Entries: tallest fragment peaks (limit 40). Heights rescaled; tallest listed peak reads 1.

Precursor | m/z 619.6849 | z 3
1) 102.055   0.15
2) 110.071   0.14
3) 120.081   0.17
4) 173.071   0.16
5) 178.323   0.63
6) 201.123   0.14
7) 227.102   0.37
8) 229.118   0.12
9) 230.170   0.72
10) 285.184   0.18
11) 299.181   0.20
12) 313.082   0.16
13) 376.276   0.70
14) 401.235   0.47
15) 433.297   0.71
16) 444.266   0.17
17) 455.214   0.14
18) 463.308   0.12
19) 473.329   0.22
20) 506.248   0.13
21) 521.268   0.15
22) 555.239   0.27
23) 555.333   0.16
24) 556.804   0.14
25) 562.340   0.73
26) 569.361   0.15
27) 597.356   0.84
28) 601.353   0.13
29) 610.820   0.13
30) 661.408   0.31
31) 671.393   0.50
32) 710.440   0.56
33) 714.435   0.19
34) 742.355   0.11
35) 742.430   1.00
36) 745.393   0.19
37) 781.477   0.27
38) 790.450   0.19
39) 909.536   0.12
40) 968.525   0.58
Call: [+229.1629]-VDINAPEVEVQ[+0.9840]GK[+229.1629]
Confidence in the match: 0.99
Could also be: none close
Modified residues: a TMT 6/10/11-plex tag on the N-terminus, deamidation on Q11 and a TMT 6/10/11-plex tag on K13 | Formula: C76[13C]8H139N17[15N]2O27 | Precursor mass error: +1.7 ppm | Intensity explained: 49% | Order taken from the database: V1-D2, I3-N4, P6-E7
Ion assignments:
  742.430 b5
  562.340 y3
  230.170 whole tag
  433.297 y2
  376.276 y1
  968.525 b7
  671.393 b4
  661.408 y4
  714.435 a5
  790.450 y5
  444.266 b2
  102.055 Imm-E
  455.214 internal PEVE

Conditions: Source organism: Mus musculus. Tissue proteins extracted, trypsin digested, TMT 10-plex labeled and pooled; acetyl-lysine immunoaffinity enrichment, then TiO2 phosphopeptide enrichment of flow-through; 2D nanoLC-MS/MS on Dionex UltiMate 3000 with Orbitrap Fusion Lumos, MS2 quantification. The sample: strain: C57BL/6J; material: quadriceps muscle; extract: TiO2 phosphopeptide enrichment (acetyl-lysine flow-through); sex: male; mixed groups: young, aged, aged + Corylin, pooled reference. Proteins were proteolysed with trypsin. The instrument used was Orbitrap Fusion Lumos.